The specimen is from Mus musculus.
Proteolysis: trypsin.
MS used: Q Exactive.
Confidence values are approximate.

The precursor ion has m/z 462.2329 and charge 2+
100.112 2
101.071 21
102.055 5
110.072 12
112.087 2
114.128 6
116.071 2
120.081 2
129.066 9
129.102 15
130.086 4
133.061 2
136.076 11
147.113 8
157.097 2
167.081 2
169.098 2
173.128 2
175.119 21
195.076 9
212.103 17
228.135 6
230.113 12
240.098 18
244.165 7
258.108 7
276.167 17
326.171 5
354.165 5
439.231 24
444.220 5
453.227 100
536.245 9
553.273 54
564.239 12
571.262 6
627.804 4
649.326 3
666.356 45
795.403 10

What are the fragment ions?
y1 at 175.119; y2 at 276.167; y3 at 439.231; y4 at 553.273; y5 at 666.356; y6 at 795.403; b2 at 258.108; y4-NH3 at 536.245; y5-NH3 at 649.326; b2-H2O at 240.098; b3-NH3 at 354.165; a1 at 101.071; a2 at 230.113; p-H2O++ at 453.227; internal-IN at 228.135; Imm-E at 102.055; Imm-R-NH3 at 112.087; Imm-Y at 136.076

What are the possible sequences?
QEINYTR
Reliability: firm, 99%

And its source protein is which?
Disks large homolog 2 (Dlg2, Q91XM9), residues 657 to 663.

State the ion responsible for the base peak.
That peak, m/z 453.227, is p-H2O++: the whole peptide after loss of water.